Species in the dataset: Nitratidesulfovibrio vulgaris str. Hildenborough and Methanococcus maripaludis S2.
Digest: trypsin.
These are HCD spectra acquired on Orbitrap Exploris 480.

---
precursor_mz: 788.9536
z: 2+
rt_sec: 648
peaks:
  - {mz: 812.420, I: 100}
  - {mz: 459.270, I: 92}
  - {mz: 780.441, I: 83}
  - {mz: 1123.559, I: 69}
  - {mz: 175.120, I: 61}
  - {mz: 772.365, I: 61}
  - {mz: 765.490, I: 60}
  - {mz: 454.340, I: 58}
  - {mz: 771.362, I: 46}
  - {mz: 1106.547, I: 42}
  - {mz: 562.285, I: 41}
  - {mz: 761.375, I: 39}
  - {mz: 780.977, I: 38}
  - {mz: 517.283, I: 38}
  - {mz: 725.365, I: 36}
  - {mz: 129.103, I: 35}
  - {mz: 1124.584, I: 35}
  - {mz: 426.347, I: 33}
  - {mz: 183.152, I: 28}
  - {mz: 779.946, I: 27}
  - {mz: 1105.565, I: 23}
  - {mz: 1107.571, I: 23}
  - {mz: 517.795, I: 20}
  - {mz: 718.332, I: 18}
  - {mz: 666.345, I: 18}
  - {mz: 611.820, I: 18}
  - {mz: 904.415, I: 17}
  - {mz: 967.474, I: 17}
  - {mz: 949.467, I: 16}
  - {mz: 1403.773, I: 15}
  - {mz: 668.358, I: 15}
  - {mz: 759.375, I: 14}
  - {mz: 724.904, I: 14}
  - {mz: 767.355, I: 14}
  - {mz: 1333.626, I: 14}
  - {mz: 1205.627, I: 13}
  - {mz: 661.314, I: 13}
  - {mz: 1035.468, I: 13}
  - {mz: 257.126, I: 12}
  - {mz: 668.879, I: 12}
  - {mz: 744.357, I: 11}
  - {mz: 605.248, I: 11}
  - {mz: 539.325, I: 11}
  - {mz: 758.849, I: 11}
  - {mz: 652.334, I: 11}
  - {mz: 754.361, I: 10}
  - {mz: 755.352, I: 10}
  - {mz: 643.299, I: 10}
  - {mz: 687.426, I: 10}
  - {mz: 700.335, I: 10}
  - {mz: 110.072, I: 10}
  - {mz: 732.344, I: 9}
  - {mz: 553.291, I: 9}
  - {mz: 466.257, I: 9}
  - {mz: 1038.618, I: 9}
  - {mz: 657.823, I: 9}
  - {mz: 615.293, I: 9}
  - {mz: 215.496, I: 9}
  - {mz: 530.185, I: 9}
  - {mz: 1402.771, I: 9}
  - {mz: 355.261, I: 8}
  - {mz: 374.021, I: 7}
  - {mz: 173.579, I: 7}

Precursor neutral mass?
1575.893 Da. Working: subtract the proton mass 1.00728 from the m/z, then multiply by 2.

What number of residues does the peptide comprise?
A total of 14 residues.

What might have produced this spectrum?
{"KILVPVDGSEHARR": "99%"}

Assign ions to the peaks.
y1 at 175.120, y5 at 668.358, y7 at 812.420, y10 at 1123.559, y10(2+) at 562.285, y11(2+) at 611.820, y13(2+) at 724.904, b4 at 454.340, b7 at 765.490, b13 at 1402.771, y10-NH3 at 1106.547, a4 at 426.347, parent-H2O(2+) at 779.946, parent-NH3(2+) at 780.441, imm(H) at 110.072

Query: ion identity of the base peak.
What appears at m/z 812.420 is y7, namely the last 7 residues (GSEHARR), charge 1+.

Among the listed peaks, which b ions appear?
b4, b7 and b13.